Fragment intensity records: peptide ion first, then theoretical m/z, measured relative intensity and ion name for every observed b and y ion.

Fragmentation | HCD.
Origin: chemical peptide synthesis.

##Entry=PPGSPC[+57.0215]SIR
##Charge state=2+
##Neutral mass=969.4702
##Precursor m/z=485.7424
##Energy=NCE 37
mz | Relative intensity | Ion
----- | ----- | -----
175.119 | 2600 | y1
195.113 | 400 | b2
252.134 | 300 | b3
288.203 | 200 | y2
316.663 | 2400 | y5^2+
339.166 | 500 | b4
360.179 | 500 | y6^2+
375.235 | 700 | y3
437.216 | 3000 | y8^2+
535.266 | 1200 | y4
632.318 | 6602 | y5
683.282 | 300 | b7
719.350 | 2600 | y6
776.372 | 7998 | y7
873.425 | 10000 | y8
$$$$

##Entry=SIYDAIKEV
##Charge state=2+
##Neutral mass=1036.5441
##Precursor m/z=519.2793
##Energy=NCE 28
mz | Relative intensity | Ion
----- | ----- | -----
118.086 | 700 | y1
201.123 | 4600 | b2
247.129 | 200 | y2
364.187 | 400 | b3
375.224 | 3601 | y3
396.219 | 100 | b7^2+
419.221 | 1200 | y7^2+
479.214 | 300 | b4
488.308 | 1000 | y4
550.251 | 600 | b5
559.345 | 2200 | y5
674.372 | 3301 | y6
791.430 | 100 | b7
837.435 | 10000 | y7
920.472 | 700 | b8
$$$$

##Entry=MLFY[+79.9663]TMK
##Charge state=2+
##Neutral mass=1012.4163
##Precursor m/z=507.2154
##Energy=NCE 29
mz | Relative intensity | Ion
----- | ----- | -----
147.113 | 700 | y1
245.132 | 1400 | b2
278.153 | 300 | y2
379.201 | 900 | y3
385.153 | 400 | y5^2+
441.695 | 600 | y6^2+
622.231 | 1700 | y4
769.299 | 10000 | y5
882.383 | 3601 | y6
$$$$

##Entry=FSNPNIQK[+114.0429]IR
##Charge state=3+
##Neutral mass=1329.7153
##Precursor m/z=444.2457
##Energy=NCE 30
mz | Relative intensity | Ion
----- | ----- | -----
175.119 | 4199 | y1
235.108 | 2200 | b2
288.203 | 3401 | y2
349.151 | 1500 | b3
386.245 | 500 | y5^2+
446.203 | 500 | b4
491.793 | 7900 | y7^2+
530.341 | 7998 | y3
560.246 | 1801 | b5
658.399 | 10000 | y4
673.330 | 500 | b6
771.484 | 3601 | y5
885.526 | 2000 | y6
982.579 | 2100 | y7
$$$$

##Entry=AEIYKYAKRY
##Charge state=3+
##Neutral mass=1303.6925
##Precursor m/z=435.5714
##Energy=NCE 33
mz | Relative intensity | Ion
----- | ----- | -----
182.081 | 2700 | y1
201.087 | 2800 | b2
338.182 | 700 | y2
350.692 | 400 | y5^2+
414.740 | 3601 | y6^2+
466.277 | 1100 | y3
496.272 | 4299 | y7^2+
537.314 | 4299 | y4
552.814 | 2800 | y8^2+
617.335 | 1899 | y9^2+
700.378 | 10000 | y5
828.473 | 4199 | y6
991.536 | 1700 | y7
$$$$

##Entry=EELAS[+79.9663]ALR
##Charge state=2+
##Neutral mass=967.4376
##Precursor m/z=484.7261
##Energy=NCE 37
mz | Relative intensity | Ion
----- | ----- | -----
175.119 | 10000 | y1
259.092 | 3501 | b2
288.203 | 3601 | y2
359.240 | 2800 | y3
526.238 | 1300 | y4
710.360 | 600 | y6
$$$$

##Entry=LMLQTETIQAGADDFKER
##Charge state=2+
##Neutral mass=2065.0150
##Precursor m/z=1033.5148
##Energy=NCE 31
mz | Relative intensity | Ion
----- | ----- | -----
175.119 | 3457 | y1
245.132 | 9629 | b2
304.162 | 1357 | y2
358.216 | 2593 | b3
432.257 | 1357 | y3
486.274 | 1357 | b4
579.325 | 6172 | y4
587.322 | 617 | b5
694.352 | 5801 | y5
716.365 | 741 | b6
740.357 | 370 | y13^2+
790.881 | 864 | y14^2+
809.379 | 1729 | y6
817.412 | 741 | b7
854.910 | 864 | y15^2+
880.416 | 1357 | y7
911.453 | 1975 | y16^2+
937.437 | 10000 | y8
976.973 | 370 | y17^2+
1008.474 | 8887 | y9
1136.533 | 9136 | y10
1249.617 | 5679 | y11
1350.665 | 7778 | y12
1479.707 | 3828 | y13
1580.755 | 5557 | y14
1708.814 | 988 | y15
1821.898 | 617 | y16
$$$$

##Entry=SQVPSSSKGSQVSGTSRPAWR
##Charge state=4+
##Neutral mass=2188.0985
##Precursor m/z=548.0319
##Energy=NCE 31
mz | Relative intensity | Ion
----- | ----- | -----
175.119 | 200 | y1
216.098 | 4800 | b2
315.166 | 1000 | b3
509.265 | 300 | y9^2+
529.288 | 200 | y4
535.281 | 200 | y15^3+
558.799 | 200 | y10^2+
564.292 | 600 | y16^3+
593.303 | 1400 | y17^3+
622.828 | 200 | y11^2+
625.654 | 10000 | y18^3+
658.677 | 1700 | y19^3+
666.344 | 300 | y12^2+
694.855 | 2100 | y13^2+
758.903 | 500 | y14^2+
802.419 | 400 | y15^2+
845.935 | 600 | y16^2+
889.451 | 900 | y17^2+
937.977 | 100 | y18^2+
$$$$

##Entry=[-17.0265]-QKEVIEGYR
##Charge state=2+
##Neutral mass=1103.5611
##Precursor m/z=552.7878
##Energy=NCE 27
mz | Relative intensity | Ion
----- | ----- | -----
175.119 | 800 | y1
240.134 | 5601 | b2
319.169 | 100 | y5^2+
338.182 | 400 | y2
369.177 | 4099 | b3
395.204 | 5098 | y3
468.245 | 5801 | b4
497.272 | 200 | y8^2+
524.246 | 9302 | y4
581.329 | 2400 | b5
637.330 | 10000 | y5
710.372 | 700 | b6
736.399 | 3501 | y6
865.441 | 3101 | y7
930.457 | 100 | b8
$$$$